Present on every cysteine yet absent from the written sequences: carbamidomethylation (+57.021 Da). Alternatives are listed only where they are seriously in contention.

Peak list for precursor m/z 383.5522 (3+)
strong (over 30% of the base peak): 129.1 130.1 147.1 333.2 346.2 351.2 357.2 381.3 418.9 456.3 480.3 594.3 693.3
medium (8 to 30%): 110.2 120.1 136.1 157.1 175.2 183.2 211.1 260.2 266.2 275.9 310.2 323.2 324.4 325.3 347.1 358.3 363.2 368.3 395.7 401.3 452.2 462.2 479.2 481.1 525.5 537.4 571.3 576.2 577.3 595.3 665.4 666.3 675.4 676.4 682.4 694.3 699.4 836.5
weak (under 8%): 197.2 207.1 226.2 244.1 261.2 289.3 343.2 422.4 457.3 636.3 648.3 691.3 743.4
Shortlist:
- VGGVHQDVPLK | secure, 99%
Modifications: none; Elemental formula: C51H85N15O15; Intensity explained: 42%; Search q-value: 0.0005; From protein: NADH-quinone oxidoreductase subunit D (nuoD, A0ABU5LNN9)
Peak annotations: 129.1 a2 or y1-H2O, 147.1 y1, 157.1 b2, 260.2 y2, 357.2 y3, 358.3 y3 iso1, 418.9 y7++, 456.3 y4, 457.3 y4 iso1, 525.5 y10++, 571.3 y5, 693.3 b7, 694.3 b7 iso1, 699.4 y6, 836.5 y7

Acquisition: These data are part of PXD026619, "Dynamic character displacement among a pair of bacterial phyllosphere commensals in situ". The study covers Rhizobium sp. Leaf68 and Sphingomonas sp. Leaf257. The protease here was trypsin. Precursors were fragmented using HCD; instrument: Orbitrap Fusion. Low-resolution MS/MS; allow 0.5 m/z on fragment masses.